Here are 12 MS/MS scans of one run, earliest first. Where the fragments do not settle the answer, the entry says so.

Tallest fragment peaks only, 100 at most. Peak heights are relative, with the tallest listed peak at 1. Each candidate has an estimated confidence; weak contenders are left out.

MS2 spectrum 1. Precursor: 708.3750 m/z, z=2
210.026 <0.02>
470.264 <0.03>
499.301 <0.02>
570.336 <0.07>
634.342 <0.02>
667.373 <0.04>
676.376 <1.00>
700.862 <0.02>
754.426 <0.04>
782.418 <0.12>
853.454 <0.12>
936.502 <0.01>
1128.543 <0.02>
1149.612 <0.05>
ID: ALASRPADM(ox)AQLR
Confidence: 0.90
Chemical formula: C58H102N20O19S; Calculated monoisotopic mass: 1414.7351 Da; Measured neutral mass: 1414.735 Da; Order not shown by the fragments: A1-R5, P6-D8, M9-Q11, L12-R13
Fragment matches: 470.264 y4-NH3; 499.301 b5; 570.336 y5-CH4SO; 634.342 y5; 676.376 parent-CH4SO++; 754.426 a8; 782.418 b8; 853.454 y8-CH4SO; 1128.543 b11

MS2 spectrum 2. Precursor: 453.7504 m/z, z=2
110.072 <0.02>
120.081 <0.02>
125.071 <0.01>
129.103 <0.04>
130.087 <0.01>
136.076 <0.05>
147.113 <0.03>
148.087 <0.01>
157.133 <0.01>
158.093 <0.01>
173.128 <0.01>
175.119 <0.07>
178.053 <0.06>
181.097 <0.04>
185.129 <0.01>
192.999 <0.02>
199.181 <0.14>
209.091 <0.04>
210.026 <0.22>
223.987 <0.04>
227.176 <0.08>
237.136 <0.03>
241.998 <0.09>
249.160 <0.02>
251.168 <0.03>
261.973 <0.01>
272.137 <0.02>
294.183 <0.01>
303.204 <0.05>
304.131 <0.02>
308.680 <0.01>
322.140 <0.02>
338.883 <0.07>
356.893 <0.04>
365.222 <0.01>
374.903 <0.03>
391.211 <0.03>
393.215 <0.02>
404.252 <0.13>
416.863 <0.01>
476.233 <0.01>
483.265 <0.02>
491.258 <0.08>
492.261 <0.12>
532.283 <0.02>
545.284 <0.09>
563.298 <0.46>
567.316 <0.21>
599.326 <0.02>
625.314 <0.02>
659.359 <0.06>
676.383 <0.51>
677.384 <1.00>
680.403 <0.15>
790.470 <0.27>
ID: EPLYTGVK
Confidence: 0.90
Chemical formula: C42H67N9O13; Calculated monoisotopic mass: 905.4858 Da; Measured neutral mass: 905.486 Da; Order not shown by the fragments: E1-P2, G6-V7
Fragment matches: 129.103 y1-H2O; 130.087 y1-NH3; 136.076 Imm-Y; 147.113 y1; 209.091 b2-H2O; 303.204 y3; 404.252 y4; 567.316 y5; 680.403 y6

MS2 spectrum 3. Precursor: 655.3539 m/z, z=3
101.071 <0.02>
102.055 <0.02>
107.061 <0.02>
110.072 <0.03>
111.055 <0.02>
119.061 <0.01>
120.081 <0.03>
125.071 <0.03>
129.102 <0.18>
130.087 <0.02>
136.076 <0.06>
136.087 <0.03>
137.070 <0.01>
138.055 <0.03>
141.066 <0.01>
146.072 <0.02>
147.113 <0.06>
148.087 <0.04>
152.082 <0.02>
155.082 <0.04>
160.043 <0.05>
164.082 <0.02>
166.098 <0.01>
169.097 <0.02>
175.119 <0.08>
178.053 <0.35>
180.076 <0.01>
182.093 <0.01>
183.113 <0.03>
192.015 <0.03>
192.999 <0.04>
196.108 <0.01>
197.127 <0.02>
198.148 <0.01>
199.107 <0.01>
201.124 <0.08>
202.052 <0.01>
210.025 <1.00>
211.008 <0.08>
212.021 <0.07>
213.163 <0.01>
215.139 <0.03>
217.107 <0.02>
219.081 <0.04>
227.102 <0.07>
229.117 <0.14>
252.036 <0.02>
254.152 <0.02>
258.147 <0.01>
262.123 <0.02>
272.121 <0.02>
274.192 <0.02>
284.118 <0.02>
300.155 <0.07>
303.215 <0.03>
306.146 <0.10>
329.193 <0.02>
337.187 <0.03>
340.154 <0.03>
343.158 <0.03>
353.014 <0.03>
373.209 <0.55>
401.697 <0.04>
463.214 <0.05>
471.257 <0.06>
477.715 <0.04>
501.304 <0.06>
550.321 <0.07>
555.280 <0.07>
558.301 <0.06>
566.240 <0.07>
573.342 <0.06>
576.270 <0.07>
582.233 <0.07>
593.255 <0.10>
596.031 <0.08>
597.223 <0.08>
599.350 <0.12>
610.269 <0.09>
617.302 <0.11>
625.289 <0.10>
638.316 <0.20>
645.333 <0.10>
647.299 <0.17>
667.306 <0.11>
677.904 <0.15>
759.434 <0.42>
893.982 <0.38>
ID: LDAM(ox)YAAIKKAEAAKPEK
Confidence: 0.85
Chemical formula: C87H146N22O27S; Calculated monoisotopic mass: 1963.0448 Da; Measured neutral mass: 1963.040 Da; Order not shown by the fragments: L1-D2, A6-I8, K9-A14, P16-E17
Fragment matches: 102.055 Imm-E; 129.102 y1-H2O; 130.087 y1-NH3; 136.076 Imm-Y; 147.113 y1; 201.124 a2; 229.117 b2; 258.147 y2-H2O; 272.121 internal-AEA; 300.155 b3; 306.146 internal-YAA; 343.158 internal-AEAA; 373.209 y3; 501.304 y4; 550.321 y10++; 677.904 y13++; 759.434 y14++

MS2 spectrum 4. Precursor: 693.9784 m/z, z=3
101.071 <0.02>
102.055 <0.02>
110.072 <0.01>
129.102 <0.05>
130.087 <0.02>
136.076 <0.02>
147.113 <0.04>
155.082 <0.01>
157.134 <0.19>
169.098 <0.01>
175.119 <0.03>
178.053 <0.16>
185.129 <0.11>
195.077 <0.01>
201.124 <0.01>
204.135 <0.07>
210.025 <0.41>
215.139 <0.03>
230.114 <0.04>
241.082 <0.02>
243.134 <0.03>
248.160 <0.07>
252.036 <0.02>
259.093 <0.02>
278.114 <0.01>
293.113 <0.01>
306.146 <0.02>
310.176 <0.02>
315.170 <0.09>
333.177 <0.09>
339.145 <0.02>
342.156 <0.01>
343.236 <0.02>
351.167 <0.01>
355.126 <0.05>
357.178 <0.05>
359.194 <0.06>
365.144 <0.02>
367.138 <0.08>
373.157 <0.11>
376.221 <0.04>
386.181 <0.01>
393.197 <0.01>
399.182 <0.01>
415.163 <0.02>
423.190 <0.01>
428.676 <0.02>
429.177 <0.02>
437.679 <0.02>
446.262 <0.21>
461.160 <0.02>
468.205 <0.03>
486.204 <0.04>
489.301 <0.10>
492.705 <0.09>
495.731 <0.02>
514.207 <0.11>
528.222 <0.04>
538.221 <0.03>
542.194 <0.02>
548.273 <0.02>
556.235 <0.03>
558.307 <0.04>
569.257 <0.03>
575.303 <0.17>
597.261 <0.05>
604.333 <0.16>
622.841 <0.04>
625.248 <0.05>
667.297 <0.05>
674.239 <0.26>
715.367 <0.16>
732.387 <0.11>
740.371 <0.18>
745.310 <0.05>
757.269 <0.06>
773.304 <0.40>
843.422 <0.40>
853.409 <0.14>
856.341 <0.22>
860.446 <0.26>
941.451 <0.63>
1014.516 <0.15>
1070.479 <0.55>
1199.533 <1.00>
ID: GDGHFC(cam)VTQAM(ox)QQDLQTK
Confidence: 0.99
Chemical formula: C85H134N26O31S2; Calculated monoisotopic mass: 2078.9150 Da; Measured neutral mass: 2078.913 Da; Order not shown by the fragments: G1-H4, Q9-M11
Fragment matches: 101.071 Imm-Q; 110.072 Imm-H; 129.102 y1-H2O; 130.087 y1-NH3; 147.113 y1; 248.160 y2; 342.156 internal-GHF; 357.178 internal-QDL; 359.194 y3-NH3; 367.138 b4; 376.221 y3; 428.676 b8-H2O++; 437.679 b8++; 489.301 y4; 492.705 b9-H2O++; 495.731 y8-NH3++; 514.207 b5; 528.222 b10-H2O++; 604.333 y5; 674.239 b6; 715.367 y6-NH3; 732.387 y6; 745.310 a7; 773.304 b7; 843.422 y7-NH3; 856.341 b8-H2O; 860.446 y7; 1014.516 y9-CH4SO

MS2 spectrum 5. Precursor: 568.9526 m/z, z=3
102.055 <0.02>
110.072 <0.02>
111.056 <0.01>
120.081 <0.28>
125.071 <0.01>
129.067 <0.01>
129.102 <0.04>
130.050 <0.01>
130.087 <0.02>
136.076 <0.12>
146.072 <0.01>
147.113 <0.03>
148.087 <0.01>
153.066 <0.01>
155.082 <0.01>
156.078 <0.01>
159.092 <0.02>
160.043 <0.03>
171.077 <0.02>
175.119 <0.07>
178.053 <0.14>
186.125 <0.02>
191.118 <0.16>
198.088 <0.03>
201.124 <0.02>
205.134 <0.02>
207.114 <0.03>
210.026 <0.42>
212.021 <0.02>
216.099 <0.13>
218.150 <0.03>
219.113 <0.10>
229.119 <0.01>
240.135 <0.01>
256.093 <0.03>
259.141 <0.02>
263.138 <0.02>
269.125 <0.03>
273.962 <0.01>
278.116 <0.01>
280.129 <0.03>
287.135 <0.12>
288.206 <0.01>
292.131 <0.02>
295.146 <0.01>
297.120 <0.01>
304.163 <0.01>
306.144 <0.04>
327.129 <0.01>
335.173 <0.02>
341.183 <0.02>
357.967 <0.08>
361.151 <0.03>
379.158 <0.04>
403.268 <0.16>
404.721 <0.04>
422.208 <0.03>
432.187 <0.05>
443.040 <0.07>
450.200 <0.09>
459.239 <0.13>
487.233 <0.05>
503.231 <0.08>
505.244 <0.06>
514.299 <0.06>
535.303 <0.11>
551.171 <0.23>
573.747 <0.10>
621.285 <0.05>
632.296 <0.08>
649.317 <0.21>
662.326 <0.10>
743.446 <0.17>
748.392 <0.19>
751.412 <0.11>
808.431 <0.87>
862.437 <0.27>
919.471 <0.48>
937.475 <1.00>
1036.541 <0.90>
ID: not identified
Measured neutral mass: 1703.836 Da

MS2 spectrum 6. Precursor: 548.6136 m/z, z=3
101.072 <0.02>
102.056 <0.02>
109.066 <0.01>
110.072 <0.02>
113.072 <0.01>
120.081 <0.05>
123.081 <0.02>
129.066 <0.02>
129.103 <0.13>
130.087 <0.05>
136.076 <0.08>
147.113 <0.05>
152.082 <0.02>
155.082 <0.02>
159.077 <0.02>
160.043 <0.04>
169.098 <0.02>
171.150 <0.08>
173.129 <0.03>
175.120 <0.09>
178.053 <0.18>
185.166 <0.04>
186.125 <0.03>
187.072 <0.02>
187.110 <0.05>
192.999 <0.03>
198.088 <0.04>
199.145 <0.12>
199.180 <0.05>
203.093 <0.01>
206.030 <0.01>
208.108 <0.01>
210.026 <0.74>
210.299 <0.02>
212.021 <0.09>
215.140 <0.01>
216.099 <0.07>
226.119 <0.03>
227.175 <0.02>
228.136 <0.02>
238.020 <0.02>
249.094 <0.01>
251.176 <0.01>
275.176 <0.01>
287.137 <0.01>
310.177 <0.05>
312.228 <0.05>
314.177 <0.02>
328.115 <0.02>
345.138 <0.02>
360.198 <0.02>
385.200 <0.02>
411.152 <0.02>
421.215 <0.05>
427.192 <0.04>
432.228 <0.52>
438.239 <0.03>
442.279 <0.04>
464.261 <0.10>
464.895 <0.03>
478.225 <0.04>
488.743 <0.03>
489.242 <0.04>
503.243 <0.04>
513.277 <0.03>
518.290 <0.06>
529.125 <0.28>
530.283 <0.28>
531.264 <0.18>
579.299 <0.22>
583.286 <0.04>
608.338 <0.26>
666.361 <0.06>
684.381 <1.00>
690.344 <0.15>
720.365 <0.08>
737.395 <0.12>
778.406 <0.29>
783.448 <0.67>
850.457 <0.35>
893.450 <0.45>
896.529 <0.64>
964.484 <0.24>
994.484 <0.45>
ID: no peptide assigned
Measured neutral mass: 1642.819 Da
Several fragments fit a peptide of similar m/z: VVLVGGQPAVR (2+, m/z 547.84): 175.120 y1; 199.145 b2; 312.228 b3; 442.279 y4; 684.381 y7; 783.448 y8; 896.529 y9

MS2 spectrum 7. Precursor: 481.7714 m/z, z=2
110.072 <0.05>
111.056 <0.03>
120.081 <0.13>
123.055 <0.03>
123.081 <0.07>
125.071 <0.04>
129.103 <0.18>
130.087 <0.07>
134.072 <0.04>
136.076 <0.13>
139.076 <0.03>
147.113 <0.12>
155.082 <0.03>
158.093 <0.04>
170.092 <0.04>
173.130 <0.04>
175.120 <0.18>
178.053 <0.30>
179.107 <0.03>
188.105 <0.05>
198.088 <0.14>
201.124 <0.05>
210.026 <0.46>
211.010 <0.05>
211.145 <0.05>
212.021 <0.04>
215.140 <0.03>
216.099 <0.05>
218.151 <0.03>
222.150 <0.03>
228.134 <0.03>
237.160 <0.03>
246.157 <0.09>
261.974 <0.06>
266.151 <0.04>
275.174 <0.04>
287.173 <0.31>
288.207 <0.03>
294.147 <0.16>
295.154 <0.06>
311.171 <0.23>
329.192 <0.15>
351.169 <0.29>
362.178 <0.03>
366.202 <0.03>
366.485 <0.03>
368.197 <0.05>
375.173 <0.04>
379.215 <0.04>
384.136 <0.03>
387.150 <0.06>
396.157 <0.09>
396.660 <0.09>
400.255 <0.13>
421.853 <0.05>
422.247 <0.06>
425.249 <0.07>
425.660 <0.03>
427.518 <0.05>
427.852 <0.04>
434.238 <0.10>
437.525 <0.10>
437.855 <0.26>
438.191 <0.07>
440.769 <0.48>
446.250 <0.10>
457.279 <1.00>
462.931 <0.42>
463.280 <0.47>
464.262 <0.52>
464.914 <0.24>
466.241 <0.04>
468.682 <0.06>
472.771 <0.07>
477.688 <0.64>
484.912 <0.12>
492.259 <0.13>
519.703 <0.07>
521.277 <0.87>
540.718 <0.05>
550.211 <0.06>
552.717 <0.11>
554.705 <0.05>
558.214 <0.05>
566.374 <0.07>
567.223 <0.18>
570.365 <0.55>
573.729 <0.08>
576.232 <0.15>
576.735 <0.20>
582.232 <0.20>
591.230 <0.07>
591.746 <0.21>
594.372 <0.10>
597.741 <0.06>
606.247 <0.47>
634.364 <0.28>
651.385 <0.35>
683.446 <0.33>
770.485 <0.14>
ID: QSLLGIGM(ox)K
Confidence: 0.99
Chemical formula: C41H75N11O13S; Calculated monoisotopic mass: 961.5267 Da; Measured neutral mass: 961.528 Da; Order not shown by the fragments: Q1-S2
Fragment matches: 129.103 y1-H2O; 130.087 y1-NH3; 147.113 y1; 188.105 a2; 198.088 b2-H2O; 216.099 b2; 228.134 internal-GIG; 287.173 y3-CH4SO; 294.147 y2; 311.171 b3-H2O; 351.169 y3; 375.173 internal-GIGM(ox); 400.255 y4-CH4SO; 457.279 y5-CH4SO; 464.262 y4; 472.771 parent-H2O++; 521.277 y5; 570.365 y6-CH4SO; 594.372 b6-H2O; 634.364 y6; 651.385 b7-H2O; 683.446 y7-CH4SO

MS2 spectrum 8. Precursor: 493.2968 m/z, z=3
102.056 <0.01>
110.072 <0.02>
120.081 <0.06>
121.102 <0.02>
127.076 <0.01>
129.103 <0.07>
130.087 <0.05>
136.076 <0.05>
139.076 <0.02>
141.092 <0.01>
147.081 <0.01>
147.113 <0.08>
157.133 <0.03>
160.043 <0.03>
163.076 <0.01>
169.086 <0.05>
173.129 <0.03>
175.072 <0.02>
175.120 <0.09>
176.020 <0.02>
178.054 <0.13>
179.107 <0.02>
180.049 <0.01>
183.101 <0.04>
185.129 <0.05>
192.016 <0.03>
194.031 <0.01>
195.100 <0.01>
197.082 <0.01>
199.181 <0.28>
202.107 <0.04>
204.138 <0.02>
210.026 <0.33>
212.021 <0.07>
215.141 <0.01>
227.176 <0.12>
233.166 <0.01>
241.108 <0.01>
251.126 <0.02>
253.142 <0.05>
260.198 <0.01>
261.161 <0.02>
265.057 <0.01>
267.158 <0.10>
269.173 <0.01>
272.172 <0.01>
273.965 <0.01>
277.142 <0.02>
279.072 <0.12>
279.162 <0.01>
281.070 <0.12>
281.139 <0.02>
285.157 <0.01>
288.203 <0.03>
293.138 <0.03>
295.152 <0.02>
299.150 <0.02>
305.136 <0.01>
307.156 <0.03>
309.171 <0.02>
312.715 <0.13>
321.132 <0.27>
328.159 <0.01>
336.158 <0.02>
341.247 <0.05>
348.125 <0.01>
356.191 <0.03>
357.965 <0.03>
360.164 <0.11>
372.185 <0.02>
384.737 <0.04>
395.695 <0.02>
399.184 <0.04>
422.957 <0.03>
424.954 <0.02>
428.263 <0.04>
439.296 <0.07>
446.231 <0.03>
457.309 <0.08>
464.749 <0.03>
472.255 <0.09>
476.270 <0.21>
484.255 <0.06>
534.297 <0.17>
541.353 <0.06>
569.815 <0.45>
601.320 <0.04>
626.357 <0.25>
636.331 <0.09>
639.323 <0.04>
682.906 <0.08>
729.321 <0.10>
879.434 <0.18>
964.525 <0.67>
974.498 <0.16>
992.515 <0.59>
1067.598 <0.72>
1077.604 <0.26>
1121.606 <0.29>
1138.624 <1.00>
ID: ILIATTNRTFSIK
Confidence: 0.99
Chemical formula: C67H116N18O19; Calculated monoisotopic mass: 1476.8664 Da; Measured neutral mass: 1476.869 Da; Order not shown by the fragments: T5-S11
Fragment matches: 120.081 Imm-F; 129.103 y1-H2O; 130.087 y1-NH3; 147.113 y1; 199.181 a2; 227.176 b2; 260.198 y2; 336.158 internal-TFS; 534.297 y9++; 569.815 y10++; 626.357 y11++; 682.906 y12++; 1121.606 y10-NH3; 1138.624 y10

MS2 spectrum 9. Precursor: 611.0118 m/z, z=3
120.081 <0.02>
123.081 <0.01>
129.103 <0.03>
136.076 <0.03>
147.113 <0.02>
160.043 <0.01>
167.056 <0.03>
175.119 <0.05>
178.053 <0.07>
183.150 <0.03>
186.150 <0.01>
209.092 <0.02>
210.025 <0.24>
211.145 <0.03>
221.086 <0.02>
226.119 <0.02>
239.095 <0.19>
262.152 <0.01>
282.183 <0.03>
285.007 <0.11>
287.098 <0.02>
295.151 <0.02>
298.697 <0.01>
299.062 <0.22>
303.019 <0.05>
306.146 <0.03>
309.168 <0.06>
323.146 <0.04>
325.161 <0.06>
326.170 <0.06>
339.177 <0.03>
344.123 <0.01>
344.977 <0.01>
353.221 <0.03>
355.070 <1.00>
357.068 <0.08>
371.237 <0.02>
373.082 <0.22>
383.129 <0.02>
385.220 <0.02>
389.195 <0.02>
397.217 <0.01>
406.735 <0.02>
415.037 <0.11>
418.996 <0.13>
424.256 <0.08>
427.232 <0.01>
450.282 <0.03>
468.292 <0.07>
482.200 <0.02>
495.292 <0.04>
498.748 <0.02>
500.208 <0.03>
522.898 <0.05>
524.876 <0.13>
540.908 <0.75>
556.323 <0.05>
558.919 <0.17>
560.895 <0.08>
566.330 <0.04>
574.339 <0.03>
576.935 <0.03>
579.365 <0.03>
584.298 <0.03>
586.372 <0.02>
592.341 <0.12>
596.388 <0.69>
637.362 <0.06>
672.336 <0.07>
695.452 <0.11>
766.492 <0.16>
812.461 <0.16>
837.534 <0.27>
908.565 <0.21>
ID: GGGGGDVPLAAAAAAVPPVRK
Confidence: 0.90
Chemical formula: C80H135N25O24; Calculated monoisotopic mass: 1830.0112 Da; Measured neutral mass: 1830.014 Da; Order not shown by the fragments: G1-V7, P8-A12, P17-R20
Fragment matches: 129.103 y1-H2O; 147.113 y1; 282.183 internal-PLA; 287.098 internal-GGGD; 298.697 y5++; 353.221 internal-PLAA; 383.129 b6-H2O; 424.256 internal-PLAAA; 450.282 internal-PPVR; 482.200 b7-H2O; 495.292 internal-PLAAAA; 500.208 b7; 579.365 y5-NH3; 596.388 y5; 695.452 y6; 766.492 y7; 837.534 y8; 908.565 y9

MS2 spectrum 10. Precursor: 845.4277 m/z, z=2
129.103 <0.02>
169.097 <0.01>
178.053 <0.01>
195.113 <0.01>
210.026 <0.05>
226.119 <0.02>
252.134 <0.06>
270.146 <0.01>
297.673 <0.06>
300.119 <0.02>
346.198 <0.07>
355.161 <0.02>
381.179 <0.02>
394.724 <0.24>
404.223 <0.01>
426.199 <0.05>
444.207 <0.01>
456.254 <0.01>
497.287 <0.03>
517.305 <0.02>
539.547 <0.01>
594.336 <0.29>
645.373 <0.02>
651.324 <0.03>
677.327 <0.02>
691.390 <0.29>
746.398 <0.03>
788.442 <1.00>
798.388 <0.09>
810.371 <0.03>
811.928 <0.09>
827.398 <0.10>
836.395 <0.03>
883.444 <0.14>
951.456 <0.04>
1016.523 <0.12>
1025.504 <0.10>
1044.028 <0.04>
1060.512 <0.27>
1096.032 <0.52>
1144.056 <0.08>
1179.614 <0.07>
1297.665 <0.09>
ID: no confident match
Measured neutral mass: 1688.841 Da

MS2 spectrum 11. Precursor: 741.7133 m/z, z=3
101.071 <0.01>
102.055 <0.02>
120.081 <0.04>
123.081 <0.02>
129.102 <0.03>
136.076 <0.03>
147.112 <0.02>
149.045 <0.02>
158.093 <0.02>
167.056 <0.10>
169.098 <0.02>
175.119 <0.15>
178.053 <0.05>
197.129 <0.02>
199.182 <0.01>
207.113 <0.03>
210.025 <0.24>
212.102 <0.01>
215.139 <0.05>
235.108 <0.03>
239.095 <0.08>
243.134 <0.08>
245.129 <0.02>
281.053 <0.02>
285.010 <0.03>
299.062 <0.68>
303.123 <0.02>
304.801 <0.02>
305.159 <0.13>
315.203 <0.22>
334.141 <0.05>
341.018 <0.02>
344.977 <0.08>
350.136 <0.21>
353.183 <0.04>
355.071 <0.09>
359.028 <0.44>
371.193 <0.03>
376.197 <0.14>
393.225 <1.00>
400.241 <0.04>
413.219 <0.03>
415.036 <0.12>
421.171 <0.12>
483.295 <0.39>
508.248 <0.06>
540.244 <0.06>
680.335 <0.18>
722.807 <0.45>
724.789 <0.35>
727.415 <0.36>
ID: no reliable match
Measured neutral mass: 2222.118 Da

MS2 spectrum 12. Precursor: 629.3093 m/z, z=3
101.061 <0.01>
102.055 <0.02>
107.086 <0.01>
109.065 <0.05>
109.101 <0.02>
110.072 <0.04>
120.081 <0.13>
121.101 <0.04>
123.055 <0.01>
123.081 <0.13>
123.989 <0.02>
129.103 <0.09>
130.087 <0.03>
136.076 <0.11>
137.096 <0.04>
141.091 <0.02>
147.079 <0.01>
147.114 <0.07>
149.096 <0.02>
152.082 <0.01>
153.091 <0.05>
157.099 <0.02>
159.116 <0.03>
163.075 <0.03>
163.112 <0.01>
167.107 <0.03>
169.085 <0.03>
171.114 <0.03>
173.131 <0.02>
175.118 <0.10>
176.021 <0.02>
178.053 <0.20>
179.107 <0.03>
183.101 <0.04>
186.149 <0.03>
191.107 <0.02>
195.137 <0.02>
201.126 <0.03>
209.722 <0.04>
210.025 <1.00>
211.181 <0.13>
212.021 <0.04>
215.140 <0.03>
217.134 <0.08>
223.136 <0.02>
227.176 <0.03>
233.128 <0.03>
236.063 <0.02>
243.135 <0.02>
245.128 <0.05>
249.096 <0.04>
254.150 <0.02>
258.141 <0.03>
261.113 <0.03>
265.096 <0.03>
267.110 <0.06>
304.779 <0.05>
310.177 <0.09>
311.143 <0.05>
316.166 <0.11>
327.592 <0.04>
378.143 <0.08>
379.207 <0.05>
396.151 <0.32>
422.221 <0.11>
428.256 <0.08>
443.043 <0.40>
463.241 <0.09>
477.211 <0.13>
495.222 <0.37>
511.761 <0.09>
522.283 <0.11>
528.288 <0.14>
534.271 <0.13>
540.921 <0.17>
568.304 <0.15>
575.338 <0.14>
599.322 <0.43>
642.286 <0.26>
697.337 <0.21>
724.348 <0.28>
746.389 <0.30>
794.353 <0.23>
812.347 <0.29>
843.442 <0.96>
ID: EHEVFTSVNPFAFAYK
Confidence: 0.99
Chemical formula: C90H124N20O25; Calculated monoisotopic mass: 1884.9046 Da; Measured neutral mass: 1884.906 Da; Order not shown by the fragments: E1-H2, T6-N9
Fragment matches: 102.055 a1; 110.072 Imm-H; 120.081 Imm-F; 129.103 y1-H2O; 130.087 y1-NH3; 136.076 Imm-Y; 147.079 y2-NH3++; 147.114 y1; 191.107 y3++; 217.134 internal-PF-CO; 245.128 internal-PF; 249.096 b2-H2O; 267.110 b2; 310.177 y2; 316.166 internal-PFA; 378.143 b3-H2O; 396.151 b3; 422.221 y7++; 477.211 b4-H2O; 495.222 b4; 528.288 y4; 534.271 internal-PFAFA; 599.322 y5; 642.286 b5; 697.337 internal-PFAFAY; 746.389 y6; 812.347 b7-H2O; 843.442 y7

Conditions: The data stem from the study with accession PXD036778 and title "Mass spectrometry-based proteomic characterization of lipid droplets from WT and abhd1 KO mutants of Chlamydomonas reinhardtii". Origin (species): Chlamydomonas reinhardtii. Sample conditions: material: isolated lipid droplets; treatment: nitrogen starvation; genotype: wild type. Protease used: trypsin. Mass spectrometer used: Q Exactive HF.